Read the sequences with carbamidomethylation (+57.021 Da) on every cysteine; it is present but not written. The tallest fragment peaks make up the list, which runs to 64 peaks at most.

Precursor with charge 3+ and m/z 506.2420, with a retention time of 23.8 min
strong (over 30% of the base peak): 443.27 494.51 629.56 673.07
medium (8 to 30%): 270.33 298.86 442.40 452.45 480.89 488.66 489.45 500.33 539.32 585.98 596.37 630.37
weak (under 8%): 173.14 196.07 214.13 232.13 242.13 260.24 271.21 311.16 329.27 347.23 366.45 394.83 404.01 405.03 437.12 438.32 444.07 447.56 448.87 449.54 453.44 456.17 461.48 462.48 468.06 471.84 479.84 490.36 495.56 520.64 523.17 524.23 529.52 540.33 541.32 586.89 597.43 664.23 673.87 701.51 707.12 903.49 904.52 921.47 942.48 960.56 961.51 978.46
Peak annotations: b2 (173.14) | a3 (232.13) | b3-H2O (242.13) | b3 (260.24) | y5^2 (270.33) | y6^2 (298.86) | y3 (329.27) | y4 (442.40) | b10-H2O^2 (452.45) | b10^2 (461.48) | b11-H2O^2 (480.89) | y10^2 (488.66) | parent-H2O^3 (500.33) | b6-H2O (523.17) | b6-H2O+i (524.23) | y5 (539.32) | y5+i (540.33) | y12^2 or b13-H2O^2 (585.98) | y6 (596.37) | y6+i (597.43) | y13^2 (629.56) | y14^2 (673.07) | y15^2 (701.51) | b10-H2O (903.49) | b10-H2O+i (904.52) | b10 (921.47) | b11-H2O (960.56) | b11-H2O+i (961.51) | b11 (978.46)
Match: DGSSGHP[Oxidation]GPIGPP[Oxidation]GPR (70%); another sequence or form (30%)

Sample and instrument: Taxonomy: Rattus norvegicus. Peptides were produced with trypsin as the protease. Instrument and fragmentation method: LTQ Orbitrap Velos, CID. Fragments were measured at unit resolution, so match them within 0.5 m/z.